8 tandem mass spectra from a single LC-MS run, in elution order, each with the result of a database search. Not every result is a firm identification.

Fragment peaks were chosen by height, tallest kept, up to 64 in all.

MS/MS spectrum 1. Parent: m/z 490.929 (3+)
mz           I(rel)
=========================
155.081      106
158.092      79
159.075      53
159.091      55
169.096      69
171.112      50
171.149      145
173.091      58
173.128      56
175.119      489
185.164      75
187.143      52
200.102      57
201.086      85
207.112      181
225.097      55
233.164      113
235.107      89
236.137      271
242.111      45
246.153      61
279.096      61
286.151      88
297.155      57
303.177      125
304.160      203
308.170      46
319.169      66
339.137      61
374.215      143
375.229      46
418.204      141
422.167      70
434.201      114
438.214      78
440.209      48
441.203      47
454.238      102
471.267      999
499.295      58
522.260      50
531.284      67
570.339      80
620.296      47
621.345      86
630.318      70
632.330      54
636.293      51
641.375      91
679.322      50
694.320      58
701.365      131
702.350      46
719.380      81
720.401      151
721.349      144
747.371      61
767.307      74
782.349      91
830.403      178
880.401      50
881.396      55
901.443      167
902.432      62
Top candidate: KMAELGAEAVPAQR, probability 0.99
Monoisotopic mass: 1469.7660 Da
Precursor neutral mass: 1469.765 Da
Termini: one end was not made by the enzyme
Order taken from the database: K1-A7
Peak annotations: 175.119 (y1), 303.177 (y2), 374.215 (y3), 471.267 (y4), 236.137 (y4++), 570.339 (y5), 641.375 (y6), 701.365 (b7), 830.403 (b8), 901.443 (b9), 158.092 (y1-NH3), 286.151 (y2-NH3), 454.238 (y4-NH3), 169.096 (internal-PA), 171.112 (internal-LG), 173.091 (internal-AE-CO), 200.102 (internal-AQ), 201.086 (internal-AE), 297.155 (internal-PAQ)

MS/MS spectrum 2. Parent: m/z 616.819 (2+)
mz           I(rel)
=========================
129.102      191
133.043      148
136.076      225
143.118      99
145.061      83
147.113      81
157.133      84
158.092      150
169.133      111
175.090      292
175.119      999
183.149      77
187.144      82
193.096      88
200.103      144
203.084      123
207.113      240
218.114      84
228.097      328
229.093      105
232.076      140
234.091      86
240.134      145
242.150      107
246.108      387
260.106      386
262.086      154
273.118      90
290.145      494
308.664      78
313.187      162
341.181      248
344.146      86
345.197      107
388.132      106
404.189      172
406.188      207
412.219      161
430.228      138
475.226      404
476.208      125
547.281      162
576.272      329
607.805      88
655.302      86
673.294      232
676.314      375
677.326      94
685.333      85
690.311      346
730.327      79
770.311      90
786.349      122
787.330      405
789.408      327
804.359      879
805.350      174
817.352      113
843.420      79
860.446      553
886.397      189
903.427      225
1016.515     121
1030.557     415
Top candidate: AMGLALEEKDR, probability 0.99
Monoisotopic mass: 1231.6231 Da
Precursor neutral mass: 1231.623 Da
Termini: one end was not made by the enzyme
Order taken from the database: A1-M2, L6-E7, E8-K9
Peak annotations: 175.119 (y1), 290.145 (y2), 547.281 (y4), 789.408 (y6), 860.446 (y7), 1030.557 (y9), 203.084 (b2), 260.106 (b3), 158.092 (y1-NH3), 273.118 (y2-NH3), 843.420 (y7-NH3), 175.090 (a2), 242.150 (internal-GLA)

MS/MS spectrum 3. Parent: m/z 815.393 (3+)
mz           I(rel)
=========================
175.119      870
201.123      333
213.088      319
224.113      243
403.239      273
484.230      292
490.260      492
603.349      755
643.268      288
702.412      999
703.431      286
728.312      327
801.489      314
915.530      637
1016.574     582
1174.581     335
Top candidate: GGNTGLC[+57.0215]GGAAPDGNQTNVVLSLDR picked at isotope +1, probability 0.90
Monoisotopic mass: 2442.1557 Da
Precursor neutral mass: 2443.157 Da (M+1 peak)
Order taken from the database: G1-Q16, S22-D24
Peak annotations: 175.119 (y1), 490.260 (y4), 603.349 (y5), 702.412 (y6), 801.489 (y7), 915.530 (y8), 1016.574 (y9), 201.123 (internal-LS), 213.088 (internal-PD)

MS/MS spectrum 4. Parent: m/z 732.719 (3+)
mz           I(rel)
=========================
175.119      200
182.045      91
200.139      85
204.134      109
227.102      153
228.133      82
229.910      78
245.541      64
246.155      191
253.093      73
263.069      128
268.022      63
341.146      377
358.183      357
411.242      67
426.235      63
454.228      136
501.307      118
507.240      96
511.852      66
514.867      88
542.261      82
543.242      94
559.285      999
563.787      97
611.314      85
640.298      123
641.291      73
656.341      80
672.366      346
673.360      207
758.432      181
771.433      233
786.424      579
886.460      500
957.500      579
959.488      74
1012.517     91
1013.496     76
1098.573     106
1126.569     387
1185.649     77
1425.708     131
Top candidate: SNRW[+15.9949]LLPENIADVLPSEAR, probability 0.70
Precursor neutral mass: 2195.135 Da
Peak annotations: 175.119 (y1), 246.155 (y2), 559.285 (y5), 672.366 (y6), 771.433 (y7), 886.460 (y8), 957.500 (y9), 358.183 (b3), 786.424 (b6), 1012.517 (b8), 1126.569 (b9), 563.787 (b9++), 1425.708 (b12), 542.261 (y5-NH3), 758.432 (a6), 1098.573 (precursor++), 200.139 (internal-NI-CO), 227.102 (internal-PE), 228.133 (internal-NI), 341.146 (internal-PEN), 454.228 (internal-LPEN)

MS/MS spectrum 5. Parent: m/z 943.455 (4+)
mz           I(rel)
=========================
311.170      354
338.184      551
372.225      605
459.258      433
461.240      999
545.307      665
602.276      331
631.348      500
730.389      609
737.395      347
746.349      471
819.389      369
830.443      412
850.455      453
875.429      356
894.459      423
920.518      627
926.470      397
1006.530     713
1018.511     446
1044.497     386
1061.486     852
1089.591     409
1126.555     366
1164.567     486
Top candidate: VVQMAHALGVTVEGELGC[+57.0215]LGSLETGEAGEEDGIGAEGK picked at isotope +1, probability 0.60
Precursor neutral mass: 3769.791 Da (M+1 peak)
Peak annotations: 461.240 (y5), 631.348 (y7), 1061.486 (y11), 926.470 (b18++), 1089.591 (b11-H2O), 545.307 (b11-H2O++)

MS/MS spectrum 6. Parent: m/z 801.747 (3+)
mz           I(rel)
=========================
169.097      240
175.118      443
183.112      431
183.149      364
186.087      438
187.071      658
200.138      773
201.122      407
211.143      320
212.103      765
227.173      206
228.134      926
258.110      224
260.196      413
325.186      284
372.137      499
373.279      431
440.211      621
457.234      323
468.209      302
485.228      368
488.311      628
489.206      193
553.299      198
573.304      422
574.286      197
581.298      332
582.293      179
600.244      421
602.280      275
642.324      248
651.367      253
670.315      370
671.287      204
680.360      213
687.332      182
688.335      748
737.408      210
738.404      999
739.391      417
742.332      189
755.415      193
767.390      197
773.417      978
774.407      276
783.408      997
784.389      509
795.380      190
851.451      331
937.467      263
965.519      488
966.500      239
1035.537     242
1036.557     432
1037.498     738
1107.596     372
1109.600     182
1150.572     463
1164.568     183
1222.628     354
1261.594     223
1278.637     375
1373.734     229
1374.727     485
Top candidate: GEANLLVC[+57.0215]PNIDAANISYN[+0.9840]LLK, probability 0.99
Monoisotopic mass: 2402.2152 Da
Precursor neutral mass: 2402.219 Da
Order taken from the database: G1-E2, N4-L5, L6-I11, N15-I16, L21-K22
Peak annotations: 260.196 (y2), 373.279 (y3), 488.311 (y4), 651.367 (y5), 738.404 (y6), 965.519 (y8), 1036.557 (y9), 1107.596 (y10), 1222.628 (y11), 187.071 (b2), 258.110 (b3), 485.228 (b5), 468.209 (b5-NH3), 581.298 (b6-NH3), 680.360 (b7-NH3), 1164.568 (b11-NH3), 1278.637 (b12-H2O), 325.186 (internal-PNI), 440.211 (internal-PNID)

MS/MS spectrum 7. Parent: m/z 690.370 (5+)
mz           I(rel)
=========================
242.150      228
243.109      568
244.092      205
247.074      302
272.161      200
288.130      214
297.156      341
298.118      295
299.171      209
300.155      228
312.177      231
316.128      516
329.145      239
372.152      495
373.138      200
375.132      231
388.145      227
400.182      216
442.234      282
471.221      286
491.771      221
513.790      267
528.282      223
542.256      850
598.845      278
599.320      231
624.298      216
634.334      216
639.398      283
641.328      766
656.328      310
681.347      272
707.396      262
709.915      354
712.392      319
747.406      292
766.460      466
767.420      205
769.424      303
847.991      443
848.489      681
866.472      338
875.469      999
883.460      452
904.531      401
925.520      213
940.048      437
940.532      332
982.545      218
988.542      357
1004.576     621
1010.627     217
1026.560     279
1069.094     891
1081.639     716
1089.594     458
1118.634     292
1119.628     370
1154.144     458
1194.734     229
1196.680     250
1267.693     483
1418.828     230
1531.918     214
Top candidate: NQEVAVIGGGNTAVEEALYLSHIASK[+58.0055]VTLIHR, probability 0.35
Precursor neutral mass: 3446.814 Da
Peak annotations: 312.177 (y2), 639.398 (y5), 848.489 (y14++), 940.532 (y16++), 243.109 (b2), 372.152 (b3), 471.221 (b4), 542.256 (b5), 641.328 (b6), 624.298 (b6-NH3), 272.161 (internal-TAV), 300.155 (internal-EVA)

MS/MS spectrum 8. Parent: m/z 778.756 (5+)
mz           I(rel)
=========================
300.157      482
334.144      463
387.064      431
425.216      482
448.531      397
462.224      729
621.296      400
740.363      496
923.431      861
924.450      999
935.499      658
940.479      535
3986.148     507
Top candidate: ADFADSIDAN[+0.9840]AVHGSDAPETAAVEVAFFFPGMNVYSR, probability 0.50; or ADFADSIDANAVHGSDAPETAAVEVAFFFPGMNVYSR picked at isotope +1, probability 0.05
The extra dalton could be deamidation or an isotope peak.
Precursor neutral mass: 3888.744 Da
Peak annotations, assuming the first: 425.216 (y3), 923.431 (y8), 462.224 (y8++), 334.144 (b3), 621.296 (y5-NH3), 300.157 (internal-IDA)

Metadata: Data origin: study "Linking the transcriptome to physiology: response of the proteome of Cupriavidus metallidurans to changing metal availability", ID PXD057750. The sample was taken from Cupriavidus metallidurans CH34. Experimental condition: medium: Tris-buffered mineral salt medium with sodium gluconate. Proteolytic enzyme: trypsin. Instrument and fragmentation method: Orbitrap Exploris 480, HCD.